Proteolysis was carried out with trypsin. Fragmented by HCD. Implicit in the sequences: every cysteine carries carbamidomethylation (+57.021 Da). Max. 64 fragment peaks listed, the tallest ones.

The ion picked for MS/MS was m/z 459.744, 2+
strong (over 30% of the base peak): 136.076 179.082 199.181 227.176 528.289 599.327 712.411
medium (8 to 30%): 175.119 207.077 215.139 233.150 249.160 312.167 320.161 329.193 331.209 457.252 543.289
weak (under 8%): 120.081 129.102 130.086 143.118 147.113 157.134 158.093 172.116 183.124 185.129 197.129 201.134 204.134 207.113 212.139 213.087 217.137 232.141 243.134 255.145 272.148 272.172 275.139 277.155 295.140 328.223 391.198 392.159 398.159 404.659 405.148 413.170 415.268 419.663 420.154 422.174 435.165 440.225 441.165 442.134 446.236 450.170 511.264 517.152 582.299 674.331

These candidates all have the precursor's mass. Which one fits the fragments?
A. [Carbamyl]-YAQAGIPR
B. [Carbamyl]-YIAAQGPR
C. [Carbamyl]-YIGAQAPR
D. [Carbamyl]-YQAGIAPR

Best fit: B
The matched b and y ions number 4 for A, 10 for B, 6 for C and 4 for D.

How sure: confident
Ions assigned: 136.076: immonium Y; 157.134: IA-CO internal; 158.093: y1-NH3; 175.119: y1; 179.082: a1; 185.129: IA internal; 207.077: b1; 255.145: y2-NH3; 272.172: y2; 312.167: y3-NH3; 320.161: b2; 329.193: y3; 391.198: b3; 440.225: y4-NH3; 457.252: y4; 511.264: y5-NH3; 528.289: y5; 582.299: y6-NH3; 599.327: y6; 712.411: y7